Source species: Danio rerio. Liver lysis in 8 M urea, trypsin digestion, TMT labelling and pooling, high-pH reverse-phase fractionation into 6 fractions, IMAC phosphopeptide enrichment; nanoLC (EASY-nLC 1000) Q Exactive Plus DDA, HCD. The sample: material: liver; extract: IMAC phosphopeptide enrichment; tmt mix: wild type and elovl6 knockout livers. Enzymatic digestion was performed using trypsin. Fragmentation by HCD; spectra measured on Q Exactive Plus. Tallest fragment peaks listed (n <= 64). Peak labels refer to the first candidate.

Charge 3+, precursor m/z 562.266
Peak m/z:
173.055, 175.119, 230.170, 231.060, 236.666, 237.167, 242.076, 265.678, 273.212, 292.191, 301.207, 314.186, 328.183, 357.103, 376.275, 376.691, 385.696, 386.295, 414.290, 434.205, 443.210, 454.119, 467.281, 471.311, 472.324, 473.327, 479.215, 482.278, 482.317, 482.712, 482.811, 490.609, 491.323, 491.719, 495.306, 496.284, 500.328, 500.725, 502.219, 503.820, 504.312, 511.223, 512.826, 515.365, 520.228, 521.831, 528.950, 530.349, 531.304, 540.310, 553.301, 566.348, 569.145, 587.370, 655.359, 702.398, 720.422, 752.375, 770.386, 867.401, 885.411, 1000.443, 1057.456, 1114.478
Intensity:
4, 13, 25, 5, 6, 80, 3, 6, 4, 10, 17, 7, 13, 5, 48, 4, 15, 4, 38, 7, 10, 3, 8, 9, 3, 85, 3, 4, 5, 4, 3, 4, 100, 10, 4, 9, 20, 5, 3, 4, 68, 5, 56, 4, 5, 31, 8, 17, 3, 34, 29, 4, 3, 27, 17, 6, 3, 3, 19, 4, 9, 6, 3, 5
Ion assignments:
m/z 376.28: y1 +K(+229.16)
m/z 473.33: y2 +P
m/z 237.17: y2^2
m/z 530.35: y3 +G
m/z 265.68: y3^2
m/z 587.37: y4 +G
m/z 702.40: y5 +D
m/z 301.21: b1 +(+229.16)-A
m/z 414.29: b2 +L
m/z 471.31: b3 +G
m/z 655.36: b5-H3PO4
m/z 770.39: b6-H3PO4
m/z 885.41: b7-H3PO4
m/z 1000.44: b8-H3PO4
m/z 1057.46: b9-H3PO4
m/z 1114.48: b10-H3PO4
m/z 273.21: a1
m/z 386.30: a2
m/z 173.06: int(DG)
m/z 231.06: int(DD)
m/z 230.17: intact tag
Proposed peptide: (+229.16)-ALGS(+79.97)DDDDGGPK(+229.16) (high)
PTMs: a TMT 6/10/11-plex tag on the N-terminus, phosphorylation on S4 and a TMT 6/10/11-plex tag on K12 | Molecular formula: C61[13C]8H112N15[15N]2O29P | Intensity explained: 44% | Bond coverage: 8 of 11 | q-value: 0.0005 | Protein: Protein IWS1 homolog isoform X1 (iws1, A0A8M1RRH3) | Protein positions: 287-298 | Protein's organism: Danio rerio | Precursor neutral mass: 1683.776 Da